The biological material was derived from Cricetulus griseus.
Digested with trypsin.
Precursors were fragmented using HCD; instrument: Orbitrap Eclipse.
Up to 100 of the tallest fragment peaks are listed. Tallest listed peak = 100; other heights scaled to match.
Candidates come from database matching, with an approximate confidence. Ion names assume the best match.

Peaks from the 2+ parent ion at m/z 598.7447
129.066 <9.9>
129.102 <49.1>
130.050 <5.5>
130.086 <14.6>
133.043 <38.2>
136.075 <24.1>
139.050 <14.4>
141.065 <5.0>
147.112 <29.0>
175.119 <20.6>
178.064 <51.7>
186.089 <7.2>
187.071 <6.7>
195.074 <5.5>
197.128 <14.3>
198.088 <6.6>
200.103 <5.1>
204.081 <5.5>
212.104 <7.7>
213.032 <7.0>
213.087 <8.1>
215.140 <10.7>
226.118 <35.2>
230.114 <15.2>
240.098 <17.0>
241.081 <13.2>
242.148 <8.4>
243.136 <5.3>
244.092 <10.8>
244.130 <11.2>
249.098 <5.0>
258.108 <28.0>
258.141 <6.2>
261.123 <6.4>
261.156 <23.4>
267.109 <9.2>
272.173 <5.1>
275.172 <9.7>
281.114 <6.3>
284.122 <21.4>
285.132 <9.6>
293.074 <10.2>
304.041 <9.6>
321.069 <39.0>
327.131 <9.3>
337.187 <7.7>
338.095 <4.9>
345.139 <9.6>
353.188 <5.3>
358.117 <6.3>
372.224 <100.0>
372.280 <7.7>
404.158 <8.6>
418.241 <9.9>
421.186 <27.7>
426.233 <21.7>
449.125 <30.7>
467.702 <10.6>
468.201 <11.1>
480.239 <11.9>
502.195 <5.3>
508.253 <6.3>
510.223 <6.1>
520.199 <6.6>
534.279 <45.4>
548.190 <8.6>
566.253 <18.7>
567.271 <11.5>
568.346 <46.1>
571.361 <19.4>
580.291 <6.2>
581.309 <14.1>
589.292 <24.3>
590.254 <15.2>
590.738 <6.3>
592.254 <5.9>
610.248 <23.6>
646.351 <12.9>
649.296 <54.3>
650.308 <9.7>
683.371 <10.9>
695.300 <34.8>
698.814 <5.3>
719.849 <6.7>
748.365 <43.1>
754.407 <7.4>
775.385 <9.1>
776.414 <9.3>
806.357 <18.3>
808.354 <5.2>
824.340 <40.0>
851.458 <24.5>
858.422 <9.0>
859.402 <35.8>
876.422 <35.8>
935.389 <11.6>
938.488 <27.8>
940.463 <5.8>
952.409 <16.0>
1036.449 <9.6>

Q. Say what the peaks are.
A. 147.112: y1, 261.156: y2, 421.186: y3, 649.296: y5, 748.365: y6, 876.422: y7, 1036.449: y8, 321.069: b2, 449.125: b3, 548.190: b4, 129.102: y1-H2O, 130.086: y1-NH3, 244.130: y2-NH3, 404.158: y3-NH3, 858.422: y7-H2O, 859.402: y7-NH3, 510.223: y8-NH3++, 133.043: a1, 293.074: a2, 520.199: a4

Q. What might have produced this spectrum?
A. C[Carbamidomethyl]C[Carbamidomethyl]QVDLC[Carbamidomethyl]NK
How sure: firm, 99%
Competing matches: none
Likely co-fragmented peptide: QESPADPVPQK (2+), giving 258.108: b2, 275.172: y2, 345.139: b3, 372.224: y3, 568.346: y5, 683.371: y6, 754.407: y7, 851.458: y8, 938.488: y9